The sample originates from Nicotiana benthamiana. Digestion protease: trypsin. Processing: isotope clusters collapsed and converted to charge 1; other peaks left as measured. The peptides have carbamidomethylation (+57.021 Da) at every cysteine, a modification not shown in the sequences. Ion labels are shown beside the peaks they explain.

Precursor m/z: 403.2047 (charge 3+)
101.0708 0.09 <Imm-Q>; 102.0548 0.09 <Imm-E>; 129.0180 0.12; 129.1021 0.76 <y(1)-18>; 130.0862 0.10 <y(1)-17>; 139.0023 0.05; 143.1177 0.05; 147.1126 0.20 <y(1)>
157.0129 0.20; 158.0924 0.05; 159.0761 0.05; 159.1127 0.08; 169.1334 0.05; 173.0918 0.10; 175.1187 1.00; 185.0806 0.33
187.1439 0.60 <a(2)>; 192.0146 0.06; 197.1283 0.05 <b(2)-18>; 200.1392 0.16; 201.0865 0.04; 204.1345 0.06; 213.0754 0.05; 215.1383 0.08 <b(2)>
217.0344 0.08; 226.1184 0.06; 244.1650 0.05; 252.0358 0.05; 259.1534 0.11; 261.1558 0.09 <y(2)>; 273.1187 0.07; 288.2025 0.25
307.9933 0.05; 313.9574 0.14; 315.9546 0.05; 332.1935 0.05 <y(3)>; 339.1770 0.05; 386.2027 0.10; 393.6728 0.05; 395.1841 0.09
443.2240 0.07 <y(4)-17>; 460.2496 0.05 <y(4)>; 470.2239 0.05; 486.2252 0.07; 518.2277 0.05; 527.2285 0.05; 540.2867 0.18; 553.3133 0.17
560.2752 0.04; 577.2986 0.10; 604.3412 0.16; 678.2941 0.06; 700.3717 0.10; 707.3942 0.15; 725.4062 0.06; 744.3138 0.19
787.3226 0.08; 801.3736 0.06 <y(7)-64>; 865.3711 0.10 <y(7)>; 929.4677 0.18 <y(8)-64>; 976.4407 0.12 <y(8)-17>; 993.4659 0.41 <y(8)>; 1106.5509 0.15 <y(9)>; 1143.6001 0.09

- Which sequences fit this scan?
  TLKEEM[Oxidation]QANK
Estimated confidence: 99%
Alternatives: none found

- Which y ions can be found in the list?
  y1, y2, y3, y4, y7, y8 and y9.